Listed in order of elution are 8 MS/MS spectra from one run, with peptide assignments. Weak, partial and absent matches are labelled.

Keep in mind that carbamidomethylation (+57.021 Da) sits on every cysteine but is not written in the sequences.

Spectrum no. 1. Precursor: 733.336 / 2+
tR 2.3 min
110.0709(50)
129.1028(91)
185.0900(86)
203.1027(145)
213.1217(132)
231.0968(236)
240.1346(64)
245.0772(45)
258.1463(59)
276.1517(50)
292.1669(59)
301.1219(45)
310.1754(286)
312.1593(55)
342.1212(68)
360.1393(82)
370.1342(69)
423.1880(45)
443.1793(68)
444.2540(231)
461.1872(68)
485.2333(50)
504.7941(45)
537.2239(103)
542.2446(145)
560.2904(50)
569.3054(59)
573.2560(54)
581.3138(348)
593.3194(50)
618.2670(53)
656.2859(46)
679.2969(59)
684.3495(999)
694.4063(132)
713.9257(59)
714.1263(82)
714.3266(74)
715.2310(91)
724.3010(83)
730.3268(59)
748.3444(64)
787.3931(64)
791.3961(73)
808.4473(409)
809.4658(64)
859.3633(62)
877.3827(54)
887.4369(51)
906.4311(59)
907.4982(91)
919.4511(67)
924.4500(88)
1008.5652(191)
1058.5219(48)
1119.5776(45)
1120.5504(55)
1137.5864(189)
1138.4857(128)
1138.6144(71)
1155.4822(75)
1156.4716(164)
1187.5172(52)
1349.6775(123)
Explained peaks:
* 342.1212 = y2
* 679.2969 = y5
* 906.4311 = y7
* 231.0968 = b2
* 360.1393 = b3
* 461.1872 = b4
* 787.3931 = b7
* 924.4500 = b8
* 444.2540 = y4-H3PO4
* 581.3138 = y5-H3PO4
* 694.4063 = y6-H3PO4
* 808.4473 = y7-H3PO4
* 907.4982 = y8-H3PO4
* 1008.5652 = y9-H3PO4
* 504.7941 = y9-H3PO4²⁺
* 1137.5864 = y10-H3PO4
* 569.3054 = y10-H3PO4²⁺
* 443.1793 = b4-H2O
* 542.2446 = b5-H2O
* 656.2859 = b6-H2O
* 203.1027 = a2
* 684.3495 = precursor-H3PO4²⁺
* 110.0709 = imm H
Candidate peptides:
#1 TEETVNLHSLS[+79.9663]R (likely)
#2 TEETVNLHS[+79.9663]LSR (unlikely)

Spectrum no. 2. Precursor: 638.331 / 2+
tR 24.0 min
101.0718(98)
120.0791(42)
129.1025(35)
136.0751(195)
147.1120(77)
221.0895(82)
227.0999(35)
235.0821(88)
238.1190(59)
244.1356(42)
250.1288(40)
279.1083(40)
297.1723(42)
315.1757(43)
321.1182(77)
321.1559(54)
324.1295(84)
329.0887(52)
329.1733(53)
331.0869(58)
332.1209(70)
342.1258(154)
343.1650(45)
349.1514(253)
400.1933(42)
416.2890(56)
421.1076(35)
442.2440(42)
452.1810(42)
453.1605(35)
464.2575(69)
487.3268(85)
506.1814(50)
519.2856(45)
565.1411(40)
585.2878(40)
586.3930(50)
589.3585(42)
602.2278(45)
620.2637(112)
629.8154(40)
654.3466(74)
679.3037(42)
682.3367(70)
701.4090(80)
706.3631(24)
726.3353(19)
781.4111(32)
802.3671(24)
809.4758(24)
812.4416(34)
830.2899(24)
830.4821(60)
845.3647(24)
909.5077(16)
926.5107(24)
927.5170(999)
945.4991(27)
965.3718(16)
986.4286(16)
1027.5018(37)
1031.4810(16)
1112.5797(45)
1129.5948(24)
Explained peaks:
* 147.1120 = y1
* 416.2890 = y4
* 487.3268 = y5
* 586.3930 = y6
* 701.4090 = y7
* 927.5170 = y9
* 464.2575 = y9²⁺
* 1112.5797 = y11
* 221.0895 = b2
* 349.1514 = b3
* 129.1025 = y1-H2O
* 812.4416 = y8-H2O
* 909.5077 = y9-H2O
* 519.2856 = y10-H2O²⁺
* 332.1209 = b3-NH3
* 321.1559 = a3
* 629.8154 = precursor-NH3²⁺
* 227.0999 = internal PE
* 101.0718 = imm Q
* 136.0751 = imm Y
Candidate peptides:
#1 YGQPEDVAGLVK (confident)
Calculated mass: 1274.6507 Da
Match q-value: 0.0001
Order not shown by the fragments: P4-E5, G9-V11

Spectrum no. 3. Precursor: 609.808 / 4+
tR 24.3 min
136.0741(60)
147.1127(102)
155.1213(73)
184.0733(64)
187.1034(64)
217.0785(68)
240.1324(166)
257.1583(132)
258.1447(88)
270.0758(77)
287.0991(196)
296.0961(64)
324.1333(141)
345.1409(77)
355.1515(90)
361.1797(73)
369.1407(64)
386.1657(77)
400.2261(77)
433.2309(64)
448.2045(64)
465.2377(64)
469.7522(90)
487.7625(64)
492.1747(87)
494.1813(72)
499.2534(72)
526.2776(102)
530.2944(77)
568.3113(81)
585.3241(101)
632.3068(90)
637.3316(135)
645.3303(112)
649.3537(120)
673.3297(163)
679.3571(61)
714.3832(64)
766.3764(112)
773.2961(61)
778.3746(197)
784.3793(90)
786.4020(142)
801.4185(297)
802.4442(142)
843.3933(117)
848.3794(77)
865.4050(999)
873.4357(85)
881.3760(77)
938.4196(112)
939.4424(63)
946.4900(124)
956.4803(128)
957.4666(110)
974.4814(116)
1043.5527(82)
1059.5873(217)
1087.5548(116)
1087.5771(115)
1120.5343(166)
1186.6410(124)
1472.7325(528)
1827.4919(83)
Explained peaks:
* 147.1127 = y1
* 778.3746 = y6
* 865.4050 = y7
* 400.2261 = b3
* 673.3297 = b6
* 786.4020 = b7
* 873.4357 = b8
* 974.4814 = b9
* 1087.5771 = b10
* 1186.6410 = b11
* 679.3571 = b13²⁺
* 1472.7325 = b14
* 257.1583 = y2-H2O
* 258.1447 = y2-NH3
* 632.3068 = y5-NH3
* 848.3794 = y7-NH3
* 526.2776 = b5-H2O
* 956.4803 = b9-H2O
* 957.4666 = b9-NH3
* 645.3303 = a6
* 946.4900 = a9
* 287.0991 = internal GND
* 345.1409 = internal SEQ
* 386.1657 = internal VGND
* 492.1747 = internal SEQM[+15.9949]
Candidate peptides:
#1 RKDGSELSTIVGNDVSEQM[+15.9949]VQK (confident)
Calculated mass: 2435.1962 Da
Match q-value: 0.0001
Order not shown by the fragments: R1-D3, G4-E6, G12-N13, E17-Q21

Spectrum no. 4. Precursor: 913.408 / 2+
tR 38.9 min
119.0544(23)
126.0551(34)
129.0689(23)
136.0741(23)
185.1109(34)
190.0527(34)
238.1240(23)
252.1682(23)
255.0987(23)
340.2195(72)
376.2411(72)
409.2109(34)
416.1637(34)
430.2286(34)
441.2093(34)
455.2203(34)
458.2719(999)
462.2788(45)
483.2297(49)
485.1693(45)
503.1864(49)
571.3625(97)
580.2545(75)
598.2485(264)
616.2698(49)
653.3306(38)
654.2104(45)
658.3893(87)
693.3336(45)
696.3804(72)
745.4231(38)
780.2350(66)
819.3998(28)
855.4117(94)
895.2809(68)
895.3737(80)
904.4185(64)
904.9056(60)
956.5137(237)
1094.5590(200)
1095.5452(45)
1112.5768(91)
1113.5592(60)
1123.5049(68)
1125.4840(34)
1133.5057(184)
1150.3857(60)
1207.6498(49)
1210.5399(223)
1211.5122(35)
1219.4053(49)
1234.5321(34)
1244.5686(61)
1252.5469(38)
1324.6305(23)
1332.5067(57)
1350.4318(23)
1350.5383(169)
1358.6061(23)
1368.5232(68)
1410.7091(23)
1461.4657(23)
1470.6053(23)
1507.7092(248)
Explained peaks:
* 458.2719 = y4
* 571.3625 = y5
* 658.3893 = y6
* 745.4231 = y7
* 430.2286 = y8²⁺
* 956.5137 = y9
* 1123.5049 = y10
* 1210.5399 = y11
* 1507.7092 = y14
* 190.0527 = b1
* 503.1864 = b4
* 616.2698 = b5
* 1368.5232 = b12
* 1112.5768 = y11-H3PO4
* 255.0987 = b2-CH4SO
* 485.1693 = b4-H2O
* 598.2485 = b5-H2O
* 1350.5383 = b12-H2O
* 904.9056 = precursor-NH3²⁺
Candidate peptides:
#1 [+42.0106]-M[+15.9949]EPSISS[+79.9663]PNSSLPVSR (confident)
Calculated mass: 1824.7965 Da
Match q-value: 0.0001
Order not shown by the fragments: P3-S4, P13-R16

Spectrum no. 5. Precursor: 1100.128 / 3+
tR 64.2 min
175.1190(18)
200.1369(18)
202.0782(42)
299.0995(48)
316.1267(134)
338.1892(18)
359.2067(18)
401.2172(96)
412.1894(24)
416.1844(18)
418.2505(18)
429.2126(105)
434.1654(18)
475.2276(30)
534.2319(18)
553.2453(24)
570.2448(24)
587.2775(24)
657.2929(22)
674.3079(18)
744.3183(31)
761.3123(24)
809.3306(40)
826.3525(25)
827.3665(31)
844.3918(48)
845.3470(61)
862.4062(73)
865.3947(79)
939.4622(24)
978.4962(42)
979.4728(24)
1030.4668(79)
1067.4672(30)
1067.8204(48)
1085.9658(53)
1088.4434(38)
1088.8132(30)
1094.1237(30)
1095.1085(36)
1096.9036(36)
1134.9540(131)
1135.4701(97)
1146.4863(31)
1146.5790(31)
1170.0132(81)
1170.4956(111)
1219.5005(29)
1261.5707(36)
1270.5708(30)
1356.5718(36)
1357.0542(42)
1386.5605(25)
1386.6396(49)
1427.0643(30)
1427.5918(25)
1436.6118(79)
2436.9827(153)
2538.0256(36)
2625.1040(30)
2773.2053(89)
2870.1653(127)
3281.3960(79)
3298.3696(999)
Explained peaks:
* 175.1190 = y1
* 865.3947 = y6
* 978.4962 = y7
* 1134.9540 = y18²⁺
* 2436.9827 = y20
* 2538.0256 = y21
* 2625.1040 = y22
* 1356.5718 = y23²⁺
* 2870.1653 = y25
* 202.0782 = b2
* 316.1267 = b3
* 429.2126 = b4
* 587.2775 = b6
* 674.3079 = b7
* 862.4062 = b9
* 1030.4668 = b11
* 1146.5790 = y9-H3PO4
* 1085.9658 = y18-H3PO4²⁺
* 1170.0132 = y20-H3PO4²⁺
* 1427.0643 = y25-NH3²⁺
* 299.0995 = b3-NH3
* 412.1894 = b4-NH3
* 570.2448 = b6-NH3
* 657.2929 = b7-NH3
* 744.3183 = b8-NH3
* 844.3918 = b9-H2O
* 845.3470 = b9-NH3
* 401.2172 = a4
* 1067.4672 = precursor-H3PO4³⁺
* 1094.1237 = precursor-H2O³⁺
* 3298.3696 = precursor
Candidate peptides:
#1 SNNIGTSSTPAPYM[+15.9949]EGNSDDVS[+79.9663]LNFEHYR (likely)
#2 SNNIGTSSTPAPYM[+15.9949]EGNS[+79.9663]DDVSLNFEHYR (unlikely)

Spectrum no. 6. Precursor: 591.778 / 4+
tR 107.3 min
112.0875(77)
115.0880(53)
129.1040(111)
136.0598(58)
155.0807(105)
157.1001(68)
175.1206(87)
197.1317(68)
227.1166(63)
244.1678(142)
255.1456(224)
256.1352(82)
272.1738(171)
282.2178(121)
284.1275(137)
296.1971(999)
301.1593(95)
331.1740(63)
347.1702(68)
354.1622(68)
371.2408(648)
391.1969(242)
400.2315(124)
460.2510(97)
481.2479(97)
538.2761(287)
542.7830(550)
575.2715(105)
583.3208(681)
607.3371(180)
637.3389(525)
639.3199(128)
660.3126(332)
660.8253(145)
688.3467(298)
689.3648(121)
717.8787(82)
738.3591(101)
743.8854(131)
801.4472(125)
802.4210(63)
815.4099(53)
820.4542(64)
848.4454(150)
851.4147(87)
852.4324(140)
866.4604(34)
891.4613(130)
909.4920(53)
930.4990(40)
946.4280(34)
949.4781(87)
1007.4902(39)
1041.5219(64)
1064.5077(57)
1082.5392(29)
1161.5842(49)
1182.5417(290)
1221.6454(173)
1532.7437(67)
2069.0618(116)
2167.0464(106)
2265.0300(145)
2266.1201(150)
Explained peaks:
* 175.1206 = y1
* 272.1738 = y2
* 371.2408 = y3
* 583.3208 = y5
* 660.3126 = y11²⁺
* 738.3591 = y13²⁺
* 1532.7437 = y14
* 815.4099 = y15²⁺
* 2265.0300 = y21
* 157.1001 = b2
* 400.2315 = b4
* 946.4280 = b10
* 255.1456 = y2-NH3
* 891.4613 = y8-H3PO4
* 1221.6454 = y11-H3PO4
* 689.3648 = y13-H3PO4²⁺
* 717.8787 = y14-H3PO4²⁺
* 2167.0464 = y21-H3PO4
* 637.3389 = b7-H3PO4
* 848.4454 = b10-H3PO4
* 129.1040 = a2
* 155.0807 = internal PG
* 197.1317 = internal VP
* 331.1740 = internal SSR
* 112.0875 = imm R-NH3
Candidate peptides:
#1 VGSRPGT[+79.9663]PGGVSSRPQT[+79.9663]PDVPR (possible)
#2 VGSRPGT[+79.9663]PGGVSS[+79.9663]RPQTPDVPR (unlikely)
#3 VGSRPGT[+79.9663]PGGVS[+79.9663]SRPQTPDVPR (unlikely)

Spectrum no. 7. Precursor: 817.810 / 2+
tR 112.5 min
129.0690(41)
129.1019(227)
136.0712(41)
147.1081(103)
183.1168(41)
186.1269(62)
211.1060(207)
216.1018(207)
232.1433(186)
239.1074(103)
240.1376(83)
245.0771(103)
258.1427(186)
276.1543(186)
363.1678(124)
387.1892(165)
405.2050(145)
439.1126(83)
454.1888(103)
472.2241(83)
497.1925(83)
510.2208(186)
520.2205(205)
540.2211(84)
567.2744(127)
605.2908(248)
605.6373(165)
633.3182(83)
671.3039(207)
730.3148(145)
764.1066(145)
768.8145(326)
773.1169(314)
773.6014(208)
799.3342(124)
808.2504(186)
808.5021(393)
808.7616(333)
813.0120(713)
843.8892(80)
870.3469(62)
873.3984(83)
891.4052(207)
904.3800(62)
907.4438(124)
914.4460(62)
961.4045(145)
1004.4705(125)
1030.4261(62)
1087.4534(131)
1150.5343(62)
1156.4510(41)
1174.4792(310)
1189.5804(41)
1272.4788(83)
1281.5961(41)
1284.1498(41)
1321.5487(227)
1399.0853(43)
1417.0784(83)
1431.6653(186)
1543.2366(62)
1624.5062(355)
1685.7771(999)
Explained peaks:
* 232.1433 = y2
* 510.2208 = y4
* 730.3148 = y6
* 904.3800 = y8
* 961.4045 = y9
* 216.1018 = b2
* 363.1678 = b3
* 799.3342 = y7-H2O
* 1030.4261 = y10-H3PO4
* 1087.4534 = y11-H3PO4
* 1174.4792 = y12-H3PO4
* 1321.5487 = y13-H3PO4
* 768.8145 = precursor-H3PO4²⁺
Candidate peptides:
#1 TNFSGS[+79.9663]GSSGYYDGR (confident)
Calculated mass: 1633.6046 Da
Order not shown by the fragments: T1-N2, S4-S6, G10-Y11, Y12-D13, G14-R15

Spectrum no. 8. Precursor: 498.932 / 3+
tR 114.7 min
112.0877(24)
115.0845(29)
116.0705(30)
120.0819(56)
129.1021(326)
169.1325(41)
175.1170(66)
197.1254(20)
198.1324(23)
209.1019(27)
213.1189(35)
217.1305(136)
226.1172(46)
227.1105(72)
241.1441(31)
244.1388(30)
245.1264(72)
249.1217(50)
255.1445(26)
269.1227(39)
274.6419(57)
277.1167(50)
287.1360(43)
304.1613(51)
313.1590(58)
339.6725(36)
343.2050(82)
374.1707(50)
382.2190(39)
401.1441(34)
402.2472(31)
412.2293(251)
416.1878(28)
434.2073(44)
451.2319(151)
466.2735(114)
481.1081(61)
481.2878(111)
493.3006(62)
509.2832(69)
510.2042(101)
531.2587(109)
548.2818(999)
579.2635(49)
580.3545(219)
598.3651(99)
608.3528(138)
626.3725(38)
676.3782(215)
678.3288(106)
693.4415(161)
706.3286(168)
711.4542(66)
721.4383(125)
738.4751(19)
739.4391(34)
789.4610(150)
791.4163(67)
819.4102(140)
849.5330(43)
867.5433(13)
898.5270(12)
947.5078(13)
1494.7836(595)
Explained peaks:
* 175.1170 = y1
* 304.1613 = y2
* 451.2319 = y3
* 226.1172 = y3²⁺
* 548.2818 = y4
* 274.6419 = y4²⁺
* 676.3782 = y5
* 789.4610 = y6
* 493.3006 = y8²⁺
* 343.2050 = b3
* 510.2042 = b4
* 706.3286 = b6
* 819.4102 = b7
* 947.5078 = b8
* 287.1360 = y2-NH3
* 434.2073 = y3-NH3
* 531.2587 = y4-NH3
* 412.2293 = b4-H3PO4
* 509.2832 = b5-H3PO4
* 255.1445 = b5-H3PO4²⁺
* 608.3528 = b6-H3PO4
* 721.4383 = b7-H3PO4
* 849.5330 = b8-H3PO4
* 678.3288 = a6
* 791.4163 = a7
* 466.2735 = precursor-H3PO4³⁺
* 1494.7836 = precursor
* 244.1388 = internal SR
* 245.1264 = internal PF
* 249.1217 = internal FE-CO
* 277.1167 = internal FE
* 374.1707 = internal PFE
* 112.0877 = imm R-NH3
* 120.0819 = imm F
Candidate peptides:
#1 VSRS[+79.9663]PVIKPFER (probable)
Calculated mass: 1493.7756 Da
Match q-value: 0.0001
Order not shown by the fragments: V1-R3, P5-V6

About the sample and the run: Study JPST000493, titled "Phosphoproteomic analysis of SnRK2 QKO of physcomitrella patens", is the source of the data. The study looks for phosphoproteins that act downstream of SnRK2 protein kinases in abscisic acid (ABA) signalling in the moss Physcomitrella patens. Phosphoproteomes of a SnRK2 quadruple knockout mutant were measured by label-free LC-MS/MS, presumably alongside wild type. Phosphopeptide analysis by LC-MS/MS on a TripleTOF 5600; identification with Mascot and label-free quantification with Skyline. Experimental condition: organism: Physcomitrella patens. Protein digestion was performed with trypsin. Spectra from TripleTOF 5600.